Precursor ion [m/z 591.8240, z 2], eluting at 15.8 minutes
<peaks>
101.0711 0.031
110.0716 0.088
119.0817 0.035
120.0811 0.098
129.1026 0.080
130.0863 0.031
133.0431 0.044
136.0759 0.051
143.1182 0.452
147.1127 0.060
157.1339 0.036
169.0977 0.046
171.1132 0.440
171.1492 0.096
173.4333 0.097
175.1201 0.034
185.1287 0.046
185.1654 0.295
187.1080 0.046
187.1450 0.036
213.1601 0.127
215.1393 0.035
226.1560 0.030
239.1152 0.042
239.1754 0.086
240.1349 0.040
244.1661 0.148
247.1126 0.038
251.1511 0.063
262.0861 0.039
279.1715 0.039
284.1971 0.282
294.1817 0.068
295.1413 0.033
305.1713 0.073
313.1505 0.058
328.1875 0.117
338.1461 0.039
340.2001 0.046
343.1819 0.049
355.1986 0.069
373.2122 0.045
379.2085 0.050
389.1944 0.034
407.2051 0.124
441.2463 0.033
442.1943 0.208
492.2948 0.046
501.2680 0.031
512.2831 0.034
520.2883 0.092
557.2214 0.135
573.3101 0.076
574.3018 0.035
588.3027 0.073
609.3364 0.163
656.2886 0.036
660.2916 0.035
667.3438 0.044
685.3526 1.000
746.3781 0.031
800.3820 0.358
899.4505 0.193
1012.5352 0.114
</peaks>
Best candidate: AVLVDPSQEPK, very strong, 99%
Modified residues: none; Chemical formula: C52H87N13O18; Monoisotopic mass: 1181.6292 Da; Precursor mass error: +3.6 ppm; Explained intensity: 66%; Cleavages seen: 9 of 10; Precursor neutral mass: 1181.633 Da; Order taken from the database: A1-V2
Identified fragments:
  101.07 Imm-Q
  129.10 y1-H2O
  130.09 y1-NH3
  143.12 a2
  147.11 y1
  171.11 b2
  185.17 int. VL-CO
  213.16 int. VL
  226.16 y2-H2O
  244.17 y2
  284.20 b3
  295.14 int. PSQ-H2O
  313.15 int. PSQ
  328.19 int. LVD
  343.18 y6++
  355.20 y3-H2O
  373.21 y3
  442.19 int. PSQE
  501.27 y4
  588.30 y5
  667.34 y6-H2O
  685.35 y6
  800.38 y7
  899.45 y8
  1012.54 y9

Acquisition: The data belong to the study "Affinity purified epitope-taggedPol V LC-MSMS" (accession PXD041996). Sample from Arabidopsis thaliana. Proteolysis: trypsin. Instrument: Q Exactive (fragmentation by HCD).